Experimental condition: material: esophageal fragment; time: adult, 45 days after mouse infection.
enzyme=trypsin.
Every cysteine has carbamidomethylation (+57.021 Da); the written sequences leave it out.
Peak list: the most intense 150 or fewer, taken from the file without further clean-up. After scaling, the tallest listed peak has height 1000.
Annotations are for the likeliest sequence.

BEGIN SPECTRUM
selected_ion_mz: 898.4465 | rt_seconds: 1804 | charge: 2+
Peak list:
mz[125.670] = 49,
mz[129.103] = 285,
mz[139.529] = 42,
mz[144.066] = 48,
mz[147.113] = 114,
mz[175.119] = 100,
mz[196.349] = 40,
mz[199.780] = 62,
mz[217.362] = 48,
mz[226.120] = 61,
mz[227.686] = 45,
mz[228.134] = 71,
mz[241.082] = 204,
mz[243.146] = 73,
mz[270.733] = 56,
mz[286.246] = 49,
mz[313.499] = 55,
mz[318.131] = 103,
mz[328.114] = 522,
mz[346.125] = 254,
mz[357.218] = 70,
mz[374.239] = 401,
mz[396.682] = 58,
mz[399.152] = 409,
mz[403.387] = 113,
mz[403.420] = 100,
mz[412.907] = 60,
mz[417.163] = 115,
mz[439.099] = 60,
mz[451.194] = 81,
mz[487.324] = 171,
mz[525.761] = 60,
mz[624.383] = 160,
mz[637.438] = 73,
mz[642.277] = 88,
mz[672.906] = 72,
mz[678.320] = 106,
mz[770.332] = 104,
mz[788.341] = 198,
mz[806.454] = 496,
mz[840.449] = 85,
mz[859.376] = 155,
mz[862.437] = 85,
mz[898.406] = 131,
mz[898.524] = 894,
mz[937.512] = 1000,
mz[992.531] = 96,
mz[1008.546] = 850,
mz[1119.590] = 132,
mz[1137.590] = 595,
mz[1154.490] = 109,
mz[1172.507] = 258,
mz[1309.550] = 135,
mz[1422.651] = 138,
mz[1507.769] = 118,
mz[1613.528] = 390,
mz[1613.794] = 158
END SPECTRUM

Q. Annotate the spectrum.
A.
147.113	y1
374.239	y3
487.324	y4
624.383	y5
840.449	y7
937.512	y8
1008.546	y9
1137.590	y10
144.066	b1
346.125	b3
417.163	b4
788.341	b7
859.376	b8
1172.507	b11
1422.651	b13
129.103	y1-H2O
1119.590	y10-H2O
241.082	b2-H2O
328.114	b3-H2O
399.152	b4-H2O
642.277	b6-NH3
770.332	b7-H2O
1154.490	b11-H2O
318.131	a3
228.134	internal-IN
243.146	internal-NK
451.194	internal-PSEH
678.320	internal-PSEHIN

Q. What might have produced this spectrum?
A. {"[Acetyl]-TDSANKEAPSEHINIK": 0.99}

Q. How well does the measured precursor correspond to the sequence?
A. Theoretical m/z = 898.4447, thus error = +2.0 ppm.